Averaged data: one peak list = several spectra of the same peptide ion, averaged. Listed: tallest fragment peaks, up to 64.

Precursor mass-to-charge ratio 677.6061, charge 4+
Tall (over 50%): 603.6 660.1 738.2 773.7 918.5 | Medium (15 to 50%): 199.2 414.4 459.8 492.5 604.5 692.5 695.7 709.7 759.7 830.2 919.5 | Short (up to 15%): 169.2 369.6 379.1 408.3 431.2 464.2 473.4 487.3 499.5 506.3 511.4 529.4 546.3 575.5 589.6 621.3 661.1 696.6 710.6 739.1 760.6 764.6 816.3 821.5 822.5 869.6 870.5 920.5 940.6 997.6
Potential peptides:
#1 RLVAYHEAGHALVGALMPEYDPVAK (0.99)
Mods: none
Calculated monoisotopic mass: 2706.3952 Da
Matched intensity: 79%
Bonds covered: 13 of 24
Peak labels: 603.6 = b11 2+ or b5, 773.7 = b15 2+, 738.2 = b14 2+, 918.5 = y8, 660.1 = b12 2+, 414.4 = y4, 709.7 = b13 2+, 492.5 = b14 3+, 919.5 = y8 M+1, 459.8 = y8 2+, 830.2 = b16 2+, 695.7 = y13 2+, 692.5 = y6, 821.5 = y7, 997.6 = b9, 869.6 = b7, 529.4 = y5, 511.4 = y5-H2O, 764.6 = b15-H2O 2+, 940.6 = b8, 822.5 = y7 M+1, 499.5 = b9 2+, 870.5 = b7 M+1, 575.5 = a5

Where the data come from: The sample under study is from Zea mays. Fragmentation technique: HCD. Fragment tolerance: 0.5 m/z.